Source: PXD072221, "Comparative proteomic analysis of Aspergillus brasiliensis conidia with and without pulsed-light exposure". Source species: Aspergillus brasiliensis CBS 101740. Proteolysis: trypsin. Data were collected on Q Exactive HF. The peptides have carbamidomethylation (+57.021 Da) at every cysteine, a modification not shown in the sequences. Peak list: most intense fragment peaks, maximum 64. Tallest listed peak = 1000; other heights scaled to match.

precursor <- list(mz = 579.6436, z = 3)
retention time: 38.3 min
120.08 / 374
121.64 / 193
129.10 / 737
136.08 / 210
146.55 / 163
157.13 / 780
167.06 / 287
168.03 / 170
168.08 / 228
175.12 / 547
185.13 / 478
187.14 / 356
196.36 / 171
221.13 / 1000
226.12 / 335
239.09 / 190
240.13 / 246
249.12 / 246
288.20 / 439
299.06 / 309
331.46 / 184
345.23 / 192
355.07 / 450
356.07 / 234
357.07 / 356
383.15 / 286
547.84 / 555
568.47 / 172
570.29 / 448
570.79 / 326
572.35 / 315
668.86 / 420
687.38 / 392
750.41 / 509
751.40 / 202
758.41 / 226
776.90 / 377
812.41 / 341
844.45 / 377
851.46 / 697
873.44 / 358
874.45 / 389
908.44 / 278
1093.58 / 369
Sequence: LATDSGVNKTGLYELR
Confidence: 99%
Runners-up: none close
PTMs: none
Calculated mass: 1735.9105 Da
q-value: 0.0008
From protein: Ubiquitin carboxyl-terminal hydrolase (ASPBRDRAFT_45288, A0A1L9UE68)
Residues: 483-498
Measured neutral mass: 1735.909 Da
Fragment matches:
- 157.13: a2
- 851.46: y7
- 175.12: y1
- 750.41: y6
- 185.13: b2
- 570.29: b12-H2O^2
- 288.20: y2
- 668.86: y12^2
- 776.90: y14^2
- 1093.58: y9
- 812.41: y15^2
- 570.79: b12-NH3^2
- 136.08: imm Y
Likely co-fragmented peptide: QGVDADINGLR, 2+, precursor 579.30. Ions: y5 572.35, y6 687.38, y7 758.41, y8 873.44